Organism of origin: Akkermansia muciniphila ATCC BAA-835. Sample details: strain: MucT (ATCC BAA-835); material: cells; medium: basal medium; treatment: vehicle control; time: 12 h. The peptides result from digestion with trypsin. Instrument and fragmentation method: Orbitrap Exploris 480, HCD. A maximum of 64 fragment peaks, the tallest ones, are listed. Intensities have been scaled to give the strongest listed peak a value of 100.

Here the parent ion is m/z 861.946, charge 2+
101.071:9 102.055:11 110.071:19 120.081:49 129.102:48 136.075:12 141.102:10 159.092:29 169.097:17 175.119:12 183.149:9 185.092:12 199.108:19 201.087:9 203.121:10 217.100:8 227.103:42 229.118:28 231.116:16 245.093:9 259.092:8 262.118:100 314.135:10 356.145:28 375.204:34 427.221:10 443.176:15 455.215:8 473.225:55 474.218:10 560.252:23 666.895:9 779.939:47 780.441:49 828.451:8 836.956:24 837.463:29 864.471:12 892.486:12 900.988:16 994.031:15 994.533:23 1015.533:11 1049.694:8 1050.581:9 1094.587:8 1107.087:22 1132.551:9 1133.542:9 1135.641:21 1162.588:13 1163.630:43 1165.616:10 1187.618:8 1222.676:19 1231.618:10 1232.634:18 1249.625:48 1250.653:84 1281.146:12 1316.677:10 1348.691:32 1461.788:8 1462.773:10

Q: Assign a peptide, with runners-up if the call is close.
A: FNIVSFRWLSPEEV, very strong, 99%

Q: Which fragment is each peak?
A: 262.12: b2; 1250.65: b10; 473.23: y4; 120.08: Imm-F; 1249.63: y10; 1163.63: b9; 227.10: int(PE); 375.20: b3; 1348.69: y11; 159.09: Imm-W; 356.15: int(PEE); 229.12: y2-H2O; 560.25: y5; 1135.64: a9; 1222.68: a10; 199.11: int(PE-CO); 443.18: int(SPEE); 1162.59: y9; 864.47: b7; 185.09: int(SP); 102.06: Imm-E; 1015.53: y8; 1231.62: y10-H2O; 427.22: int(LSPE); 314.14: int(SPE); 245.09: b2-NH3; 455.22: y4-H2O; 259.09: int(EE); 1461.79: y12